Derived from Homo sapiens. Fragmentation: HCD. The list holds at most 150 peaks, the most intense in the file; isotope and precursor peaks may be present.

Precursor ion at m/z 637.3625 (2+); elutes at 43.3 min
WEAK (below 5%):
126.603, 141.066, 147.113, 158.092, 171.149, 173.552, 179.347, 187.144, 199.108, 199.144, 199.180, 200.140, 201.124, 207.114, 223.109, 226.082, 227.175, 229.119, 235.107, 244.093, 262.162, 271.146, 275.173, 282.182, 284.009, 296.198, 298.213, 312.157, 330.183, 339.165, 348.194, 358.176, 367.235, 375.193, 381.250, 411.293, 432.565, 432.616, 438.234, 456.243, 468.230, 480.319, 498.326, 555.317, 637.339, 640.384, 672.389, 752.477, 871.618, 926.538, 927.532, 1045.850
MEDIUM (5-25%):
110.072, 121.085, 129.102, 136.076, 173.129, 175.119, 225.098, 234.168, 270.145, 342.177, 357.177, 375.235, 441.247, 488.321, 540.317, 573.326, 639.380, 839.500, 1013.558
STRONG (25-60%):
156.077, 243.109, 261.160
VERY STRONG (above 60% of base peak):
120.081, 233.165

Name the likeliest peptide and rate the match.
LFSSSLVVVVSH (secure, 99%)

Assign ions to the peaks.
[(156.077, "y1"), (243.109, "y2"), (342.177, "y3"), (441.247, "y4"), (540.317, "y5"), (639.380, "y6"), (752.477, "y7"), (839.500, "y8"), (926.538, "y9"), (1013.558, "y10"), (261.160, "b2"), (348.194, "b3"), (225.098, "y2-H2O"), (330.183, "b3-H2O"), (233.165, "a2"), (171.149, "int VV-CO"), (173.129, "int SL-CO"), (199.144, "int VV"), (201.124, "int SL"), (207.114, "int FS-CO"), (235.107, "int FS"), (298.213, "int VVV"), (110.072, "imm H"), (120.081, "imm F"), (121.085, "imm F 13C"), (234.168, "a2 13C"), (262.162, "b2 13C"), (640.384, "y6 13C")]